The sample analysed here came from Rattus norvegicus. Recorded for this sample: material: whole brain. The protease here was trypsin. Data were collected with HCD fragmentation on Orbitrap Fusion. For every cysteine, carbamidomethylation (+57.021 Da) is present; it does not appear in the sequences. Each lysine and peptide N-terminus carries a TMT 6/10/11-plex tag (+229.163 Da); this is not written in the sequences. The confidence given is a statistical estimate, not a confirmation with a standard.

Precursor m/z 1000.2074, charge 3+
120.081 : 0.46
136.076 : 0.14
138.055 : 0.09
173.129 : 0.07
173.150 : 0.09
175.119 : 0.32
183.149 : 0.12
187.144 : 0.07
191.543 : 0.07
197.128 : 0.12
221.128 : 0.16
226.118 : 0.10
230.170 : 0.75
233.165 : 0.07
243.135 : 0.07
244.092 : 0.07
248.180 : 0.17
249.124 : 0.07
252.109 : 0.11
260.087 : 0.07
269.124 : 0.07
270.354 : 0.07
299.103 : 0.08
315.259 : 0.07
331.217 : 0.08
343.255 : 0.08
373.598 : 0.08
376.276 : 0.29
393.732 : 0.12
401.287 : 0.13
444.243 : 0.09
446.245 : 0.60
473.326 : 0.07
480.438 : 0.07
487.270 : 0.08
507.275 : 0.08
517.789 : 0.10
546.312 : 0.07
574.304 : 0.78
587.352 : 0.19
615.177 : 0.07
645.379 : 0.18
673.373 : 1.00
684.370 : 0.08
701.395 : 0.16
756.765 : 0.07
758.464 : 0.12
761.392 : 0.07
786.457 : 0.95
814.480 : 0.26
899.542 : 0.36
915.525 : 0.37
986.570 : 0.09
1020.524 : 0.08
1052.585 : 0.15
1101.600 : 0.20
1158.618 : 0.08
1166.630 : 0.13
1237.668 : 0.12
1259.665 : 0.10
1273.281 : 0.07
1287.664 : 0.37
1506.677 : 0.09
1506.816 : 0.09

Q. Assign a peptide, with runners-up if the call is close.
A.
#1 TDQVLLSDGEITFLANHTLNGEILR, high

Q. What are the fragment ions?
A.
- imm F, 120.081
- y1, 175.119
- int(TF-CO), 221.128
- whole tag, 230.170
- int(EI), 243.135
- int(DQ), 244.092
- int(TF), 249.124
- int(NH), 252.109
- int(SDG), 260.087
- b1, 331.217
- y3, 401.287
- b2, 446.245
- y9-H2O 2+, 517.789
- a3, 546.312
- b3, 574.304
- y5, 587.352
- a4, 645.379
- b4, 673.373
- y6-NH3, 684.370
- y6, 701.395
- a5, 758.464
- b5, 786.457
- y7, 814.480
- b6, 899.542
- y8, 915.525
- b7, 986.570
- y9, 1052.585
- b8, 1101.600
- b9, 1158.618
- y10, 1166.630
- y11, 1237.668
- a10, 1259.665
- b10, 1287.664

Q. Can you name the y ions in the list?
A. y1, y3, y5, y6, y7, y8, y9, y10 and y11.

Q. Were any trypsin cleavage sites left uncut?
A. None present.